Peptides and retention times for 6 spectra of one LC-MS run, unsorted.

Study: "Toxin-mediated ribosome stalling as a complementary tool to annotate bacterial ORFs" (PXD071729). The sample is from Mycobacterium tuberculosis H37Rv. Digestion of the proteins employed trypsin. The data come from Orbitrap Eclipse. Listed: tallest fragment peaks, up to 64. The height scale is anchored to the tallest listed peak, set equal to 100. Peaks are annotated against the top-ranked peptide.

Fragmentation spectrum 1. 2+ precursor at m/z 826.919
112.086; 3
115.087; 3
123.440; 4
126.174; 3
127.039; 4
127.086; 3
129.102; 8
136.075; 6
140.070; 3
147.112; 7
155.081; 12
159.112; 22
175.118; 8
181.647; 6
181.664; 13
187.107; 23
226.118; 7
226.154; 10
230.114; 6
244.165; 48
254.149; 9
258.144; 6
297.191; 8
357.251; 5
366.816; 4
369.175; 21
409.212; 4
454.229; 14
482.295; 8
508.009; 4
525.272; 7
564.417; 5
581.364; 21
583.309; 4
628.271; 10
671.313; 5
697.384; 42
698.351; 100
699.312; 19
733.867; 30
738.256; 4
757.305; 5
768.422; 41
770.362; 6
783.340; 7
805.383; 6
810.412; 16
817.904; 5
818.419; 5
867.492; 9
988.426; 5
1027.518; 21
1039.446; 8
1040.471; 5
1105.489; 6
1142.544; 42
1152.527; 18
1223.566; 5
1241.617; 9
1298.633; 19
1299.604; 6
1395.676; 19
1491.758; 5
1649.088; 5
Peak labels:
147.112,y1+ +K
244.165,y2+ +P
357.251,y3+ +L
697.384,y6+ +PNE
768.422,y7+ +A
867.492,y8+ +V
1027.518,y9+ +C(cam)
1142.544,y10+ +D
1241.617,y11+ +V
1298.633,y12+ +G
1395.676,y13+ +P
698.351,y13++
733.867,y14++ +A
187.107,b2+ +SV
258.144,b3+ +A
129.102,y1-H2O+
226.154,y2-H2O+
583.309,y5-NH3+
159.112,a2+
817.904,precursor-H2O++
127.086,int. PG-CO
155.081,int. PG
226.118,int. APG
254.149,int. PGV
369.175,int. PGVD
454.229,int. PNEL
628.271,int. PGVDC(cam)V
Proposed peptide: SVAPGVDC(cam)VAPNELPK
Confidence: 99%
Not ruled out: -
Recorded at 70.0 min

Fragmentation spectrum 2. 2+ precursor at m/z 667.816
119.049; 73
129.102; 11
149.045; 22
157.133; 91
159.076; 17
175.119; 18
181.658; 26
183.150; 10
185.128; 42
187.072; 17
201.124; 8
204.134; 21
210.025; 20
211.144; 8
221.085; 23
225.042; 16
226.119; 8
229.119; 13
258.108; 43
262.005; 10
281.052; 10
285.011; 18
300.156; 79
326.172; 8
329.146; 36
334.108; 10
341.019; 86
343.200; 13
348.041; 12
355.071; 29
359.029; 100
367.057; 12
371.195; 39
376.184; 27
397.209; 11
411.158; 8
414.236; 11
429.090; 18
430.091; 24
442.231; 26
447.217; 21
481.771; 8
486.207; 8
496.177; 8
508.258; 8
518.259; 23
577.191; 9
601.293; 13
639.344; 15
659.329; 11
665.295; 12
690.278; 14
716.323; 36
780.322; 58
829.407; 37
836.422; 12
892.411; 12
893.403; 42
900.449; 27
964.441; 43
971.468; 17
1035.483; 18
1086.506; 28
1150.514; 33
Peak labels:
204.134,y2+ +GK
376.184,y4+ +GN(deam)
447.217,y5+ +A
518.259,y6+ +A
665.295,y7+ +M(ox)
780.322,y8+ +D
893.403,y9+ +I
964.441,y10+ +A
1035.483,y11+ +A
1150.514,y12+ +D
185.128,b2+ +AL
300.156,b3+ +D
371.195,b4+ +A
442.231,b5+ +A
129.102,y1-H2O+
601.293,y7-CH4SO+
716.323,y8-CH4SO+
829.407,y9-CH4SO+
900.449,y10-CH4SO+
1086.506,y12-CH4SO+
157.133,a2+
343.200,a4+
414.236,a5+
258.108,int. DAA
334.108,int. DM(ox)A
Proposed peptide: ALDAAIDM(ox)AAGN(deam)GK
Confidence: 95%
Not ruled out: -
Recorded at 56.6 min

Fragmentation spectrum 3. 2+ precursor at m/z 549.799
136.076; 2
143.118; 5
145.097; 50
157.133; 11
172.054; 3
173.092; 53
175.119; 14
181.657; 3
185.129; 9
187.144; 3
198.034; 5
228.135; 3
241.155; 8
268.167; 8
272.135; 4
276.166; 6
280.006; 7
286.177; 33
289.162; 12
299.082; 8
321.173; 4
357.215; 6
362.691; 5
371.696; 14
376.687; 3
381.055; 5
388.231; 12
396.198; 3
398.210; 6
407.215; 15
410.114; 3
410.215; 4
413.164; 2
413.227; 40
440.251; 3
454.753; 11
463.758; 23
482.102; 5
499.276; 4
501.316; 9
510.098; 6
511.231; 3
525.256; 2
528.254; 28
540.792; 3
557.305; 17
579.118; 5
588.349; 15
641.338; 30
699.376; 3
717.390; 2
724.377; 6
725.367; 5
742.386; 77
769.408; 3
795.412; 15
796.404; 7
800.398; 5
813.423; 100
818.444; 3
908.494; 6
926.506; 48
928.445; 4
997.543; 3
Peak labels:
175.119,y1+ +R
276.166,y2+ +T
413.227,y3+ +H
528.254,y4+ +D
641.338,y5+ +L
321.173,y5++
742.386,y6+ +T
371.696,y6++
813.423,y7+ +A
407.215,y7++
926.506,y8+ +L
463.758,y8++
997.543,y9+ +A
499.276,y9++
173.092,b2+ +TA
286.177,b3+ +L
357.215,b4+ +A
396.198,y3-NH3+
511.231,y4-NH3+
724.377,y6-H2O+
362.691,y6-H2O++
795.412,y7-H2O+
796.404,y7-NH3+
398.210,y7-H2O++
908.494,y8-H2O+
454.753,y8-H2O++
268.167,b3-H2O+
440.251,b5-H2O+
145.097,a2+
540.792,precursor-H2O++
157.133,int. AL-CO
185.129,int. AL
Proposed peptide: TALATLDHTR
Confidence: 99%
Not ruled out: -
Recorded at 43.8 min

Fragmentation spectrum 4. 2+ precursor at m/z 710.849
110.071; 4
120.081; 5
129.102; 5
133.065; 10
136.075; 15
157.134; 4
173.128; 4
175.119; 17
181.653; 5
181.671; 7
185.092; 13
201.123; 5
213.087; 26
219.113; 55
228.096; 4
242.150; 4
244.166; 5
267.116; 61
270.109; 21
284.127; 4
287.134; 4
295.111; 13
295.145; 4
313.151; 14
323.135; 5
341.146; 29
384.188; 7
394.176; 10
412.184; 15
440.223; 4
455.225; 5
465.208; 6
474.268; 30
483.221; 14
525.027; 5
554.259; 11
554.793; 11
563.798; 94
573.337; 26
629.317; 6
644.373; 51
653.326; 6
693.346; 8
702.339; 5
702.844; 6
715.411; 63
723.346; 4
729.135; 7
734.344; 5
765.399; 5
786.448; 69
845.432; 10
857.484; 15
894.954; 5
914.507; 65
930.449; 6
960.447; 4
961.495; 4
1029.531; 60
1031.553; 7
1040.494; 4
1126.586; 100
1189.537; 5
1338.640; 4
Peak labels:
175.119,y1+ +R
474.268,y4+ +GLE
573.337,y5+ +V
644.373,y6+ +A
715.411,y7+ +A
786.448,y8+ +A
857.484,y9+ +A
914.507,y10+ +G
1029.531,y11+ +N(deam)
1126.586,y12+ +P
563.798,y12++
629.317,y13++ +M
295.111,b2+ +YM
287.134,y2-NH3+
554.793,y12-H2O++
267.116,a2+
702.339,precursor-NH3++
185.092,int. PN(deam)-CO
213.087,int. PN(deam)
242.150,int. AAV
270.109,int. PN(deam)G
341.146,int. PN(deam)GA
412.184,int. PN(deam)GAA
483.221,int. PN(deam)GAAA
136.075,immonium Y
702.844,precursor-NH3++ isotope
Proposed peptide: YMPN(deam)GAAAAVGLER
Confidence: 99%
Not ruled out: -
Recorded at 71.7 min

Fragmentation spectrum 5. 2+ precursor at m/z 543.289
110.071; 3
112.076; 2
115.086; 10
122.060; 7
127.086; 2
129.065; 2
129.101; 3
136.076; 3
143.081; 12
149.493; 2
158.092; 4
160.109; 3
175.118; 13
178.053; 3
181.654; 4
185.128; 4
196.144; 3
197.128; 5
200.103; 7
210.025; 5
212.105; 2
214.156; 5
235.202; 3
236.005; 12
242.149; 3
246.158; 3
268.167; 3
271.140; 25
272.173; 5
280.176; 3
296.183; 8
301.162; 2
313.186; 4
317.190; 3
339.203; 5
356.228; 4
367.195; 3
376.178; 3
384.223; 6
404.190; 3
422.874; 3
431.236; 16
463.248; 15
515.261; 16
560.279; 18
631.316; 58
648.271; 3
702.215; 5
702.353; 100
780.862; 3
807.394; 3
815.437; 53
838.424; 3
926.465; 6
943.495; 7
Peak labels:
175.118,y1+ +R
246.158,y2+ +A
317.190,y3+ +A
431.236,y4+ +N
560.279,y5+ +E
631.316,y6+ +A
702.353,y7+ +A
815.437,y8+ +L
943.495,y9+ +Q
143.081,b2+ +AA
271.140,b3+ +Q
384.223,b4+ +L
158.092,y1-NH3+
926.465,y9-NH3+
463.248,y9-H2O++
367.195,b4-NH3+
115.086,a2+
356.228,a4+
185.128,int. LA
200.103,int. AQ
214.156,int. QL-CO
242.149,int. QL
313.186,int. AQL
Proposed peptide: AAQLAAENAAR
Confidence: 99%
Not ruled out: -
Recorded at 32.3 min

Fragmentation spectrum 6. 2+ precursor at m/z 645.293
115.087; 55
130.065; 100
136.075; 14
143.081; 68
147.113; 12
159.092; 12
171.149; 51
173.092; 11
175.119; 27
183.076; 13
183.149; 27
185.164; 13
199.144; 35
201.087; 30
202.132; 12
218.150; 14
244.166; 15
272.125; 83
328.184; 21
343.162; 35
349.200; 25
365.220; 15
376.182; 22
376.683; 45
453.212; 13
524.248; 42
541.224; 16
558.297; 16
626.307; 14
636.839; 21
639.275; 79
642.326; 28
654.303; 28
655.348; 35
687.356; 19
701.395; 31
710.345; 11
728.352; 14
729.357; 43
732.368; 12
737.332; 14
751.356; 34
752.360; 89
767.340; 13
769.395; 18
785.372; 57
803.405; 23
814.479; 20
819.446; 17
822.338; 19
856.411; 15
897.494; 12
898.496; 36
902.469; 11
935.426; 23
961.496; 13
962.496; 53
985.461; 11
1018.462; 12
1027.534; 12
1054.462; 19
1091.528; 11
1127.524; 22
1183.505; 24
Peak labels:
147.113,y1+ +K
218.150,y2+ +A
365.220,y3+ +F
642.326,y6+ +GGY
729.357,y7+ +S
1018.462,y9+ +AW(diox)
143.081,b2+ +AA
272.125,b3+ +E
343.162,b4+ +A
115.087,a2+
136.075,immonium Y
159.092,immonium W
Proposed peptide: AAEAW(diox)SGGYFAK
Confidence: 90%
Not ruled out: -
Recorded at 70.7 min